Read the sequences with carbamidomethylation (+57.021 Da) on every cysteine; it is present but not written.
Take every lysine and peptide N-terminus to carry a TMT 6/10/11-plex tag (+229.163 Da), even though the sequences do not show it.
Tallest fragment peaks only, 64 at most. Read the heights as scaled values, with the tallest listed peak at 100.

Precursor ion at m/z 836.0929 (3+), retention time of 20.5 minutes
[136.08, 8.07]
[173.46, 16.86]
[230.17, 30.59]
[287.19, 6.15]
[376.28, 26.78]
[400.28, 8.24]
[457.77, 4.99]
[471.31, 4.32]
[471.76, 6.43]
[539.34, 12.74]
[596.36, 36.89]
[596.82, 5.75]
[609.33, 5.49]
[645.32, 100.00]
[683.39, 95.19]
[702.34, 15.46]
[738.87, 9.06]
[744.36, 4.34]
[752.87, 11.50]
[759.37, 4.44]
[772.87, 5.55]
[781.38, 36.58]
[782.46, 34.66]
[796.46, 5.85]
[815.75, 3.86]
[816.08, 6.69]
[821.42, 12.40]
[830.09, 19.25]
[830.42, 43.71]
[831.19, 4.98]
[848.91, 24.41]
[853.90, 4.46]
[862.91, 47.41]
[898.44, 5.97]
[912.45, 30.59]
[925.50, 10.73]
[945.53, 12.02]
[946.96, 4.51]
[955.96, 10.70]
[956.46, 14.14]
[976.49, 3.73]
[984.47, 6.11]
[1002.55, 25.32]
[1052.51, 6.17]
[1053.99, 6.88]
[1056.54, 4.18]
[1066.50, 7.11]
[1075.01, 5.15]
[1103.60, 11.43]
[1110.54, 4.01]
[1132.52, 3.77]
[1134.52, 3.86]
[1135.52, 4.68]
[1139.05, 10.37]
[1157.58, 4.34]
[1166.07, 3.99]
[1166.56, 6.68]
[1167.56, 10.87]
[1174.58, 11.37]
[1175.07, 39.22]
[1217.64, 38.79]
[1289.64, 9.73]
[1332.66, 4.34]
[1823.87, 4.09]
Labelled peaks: 376.28 is y1 +K, 539.34 is y2 +Y, 596.36 is y3 +G, 683.39 is y4 +S, 782.46 is y5 +V, 945.53 is y6 +Y, 1002.55 is y7 +G, 1103.60 is y8 +T, 1217.64 is y9 +N, 1332.66 is y10 +D, 1053.99 is y17(2+), 1110.54 is y18(2+) +I, 287.19 is b1 +G, 400.28 is b2 +I, 471.31 is b3 +A, 471.76 is b7(2+), 1289.64 is b10 +MTD, 645.32 is b10(2+), 702.34 is b11(2+) +N, 752.87 is b12(2+) +T, 781.38 is b13(2+) +G, 862.91 is b14(2+) +Y, 1823.87 is b15 +V, 912.45 is b15(2+), 955.96 is b16(2+) +S, 984.47 is b17(2+) +G, 796.46 is b6-NH3, 925.50 is b7-NH3, 1056.54 is b8-NH3, 1157.58 is b9-NH3, 744.36 is b12-NH3(2+), 772.87 is b13-NH3(2+), 853.90 is b14-H2O(2+), 946.96 is b16-H2O(2+), 830.09 is parent-H2O(3+), 830.42 is parent-NH3(3+), 136.08 is immonium Y, 230.17 is whole tag, 956.46 is b16(2+) iso1
Peptide call: GIAGREEMTDNTGYVSGYK
Confidence: confident, 99%
Mods: only the fixed ones
Formula: C102[13C]8H174N26[15N]2O36S
Precursor error: -0.3 ppm
Share of listed intensity explained: 78%
Cleavages seen: 14 of 18
Source protein: Tubulin polymerization-promoting protein family member 2 (TPPP2, P59282)
Location: 142-160
Measured neutral mass: 2505.257 Da
Order not shown by the fragments: G4-E7, M8-T9

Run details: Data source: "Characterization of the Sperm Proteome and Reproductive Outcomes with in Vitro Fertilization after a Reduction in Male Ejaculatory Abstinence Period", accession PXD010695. Source organism: Homo sapiens. Enzyme used for proteolysis: trypsin. Fragmentation was carried out by HCD, with Orbitrap Fusion as the instrument.